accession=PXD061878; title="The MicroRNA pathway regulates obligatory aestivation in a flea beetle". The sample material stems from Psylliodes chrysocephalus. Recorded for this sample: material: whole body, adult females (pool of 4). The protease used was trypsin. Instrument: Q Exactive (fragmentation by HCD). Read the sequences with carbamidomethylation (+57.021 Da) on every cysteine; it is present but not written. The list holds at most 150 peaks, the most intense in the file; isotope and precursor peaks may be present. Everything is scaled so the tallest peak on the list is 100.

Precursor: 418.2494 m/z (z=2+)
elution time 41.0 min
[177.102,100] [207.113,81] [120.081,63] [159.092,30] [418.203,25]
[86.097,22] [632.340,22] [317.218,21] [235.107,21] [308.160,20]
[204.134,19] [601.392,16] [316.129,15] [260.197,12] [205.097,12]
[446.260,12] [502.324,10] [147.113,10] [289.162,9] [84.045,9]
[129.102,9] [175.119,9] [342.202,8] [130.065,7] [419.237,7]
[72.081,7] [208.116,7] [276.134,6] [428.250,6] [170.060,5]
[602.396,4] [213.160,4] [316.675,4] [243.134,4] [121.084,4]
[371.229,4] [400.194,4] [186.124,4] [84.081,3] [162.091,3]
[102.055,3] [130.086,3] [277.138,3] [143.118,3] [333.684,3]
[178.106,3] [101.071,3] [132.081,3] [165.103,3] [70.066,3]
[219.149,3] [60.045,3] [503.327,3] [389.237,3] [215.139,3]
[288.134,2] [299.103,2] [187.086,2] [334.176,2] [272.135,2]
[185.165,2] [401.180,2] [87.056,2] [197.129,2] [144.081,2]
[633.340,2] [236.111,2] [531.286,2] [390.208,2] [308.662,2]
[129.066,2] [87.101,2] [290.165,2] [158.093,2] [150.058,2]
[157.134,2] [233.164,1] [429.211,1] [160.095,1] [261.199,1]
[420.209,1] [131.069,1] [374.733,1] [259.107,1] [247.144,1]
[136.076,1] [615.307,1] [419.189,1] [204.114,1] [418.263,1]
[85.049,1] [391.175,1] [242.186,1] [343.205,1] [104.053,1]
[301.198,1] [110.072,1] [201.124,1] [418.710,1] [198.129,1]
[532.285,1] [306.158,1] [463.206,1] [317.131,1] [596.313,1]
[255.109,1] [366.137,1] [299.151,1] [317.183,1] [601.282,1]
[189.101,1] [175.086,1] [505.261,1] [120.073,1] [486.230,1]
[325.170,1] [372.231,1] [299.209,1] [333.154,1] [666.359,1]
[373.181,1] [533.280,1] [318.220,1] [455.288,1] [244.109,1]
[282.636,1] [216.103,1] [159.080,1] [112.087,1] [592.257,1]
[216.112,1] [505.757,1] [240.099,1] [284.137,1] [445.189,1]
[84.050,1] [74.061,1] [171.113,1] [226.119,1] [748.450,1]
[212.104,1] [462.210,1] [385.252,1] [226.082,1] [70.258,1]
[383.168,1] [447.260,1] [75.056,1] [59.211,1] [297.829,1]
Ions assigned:
147.113,y1
260.197,y2
389.237,y3
502.324,y4
601.392,y5
301.198,y5++
374.733,y6++
235.107,b2
334.176,b3
129.102,y1-H2O
130.086,y1-NH3
242.186,y2-H2O
371.229,y3-H2O
60.045,a1
207.113,a2
342.202,internal-VLE
455.288,internal-VLEI
72.081,imm. V
84.045,imm. E-H2O
84.081,imm. K-NH3
86.097,imm. L/I
102.055,imm. E
120.081,imm. F
85.049,imm. E-H2O isotope
87.101,imm. L/I isotope
121.084,imm. F isotope
208.116,a2 isotope
236.111,b2 isotope
261.199,y2 isotope
343.205,internal-VLE isotope
372.231,y3-H2O isotope
503.327,y4 isotope
602.396,y5 isotope
Suggested sequence: SFVLEIK
How sure: 0.99
PTMs: none; Chemical formula: C40H66N8O11; Error: -1.0 ppm; Matched intensity: 41%; Backbone bonds with an ion: 6 of 6; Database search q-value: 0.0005; Protein match: RWD domain-containing protein (PSYICH_LOCUS5079, A0A9P0GC89); Location: 44-50; Species: Psylliodes chrysocephalus; Neutral mass: 834.484 Da
Another precursor seems to contribute: GFWEIGK, 2+, precursor 418.72. Ions: y2 204.134, b2 205.097, y3 317.218, b3 391.175, y4 446.260, y5 632.340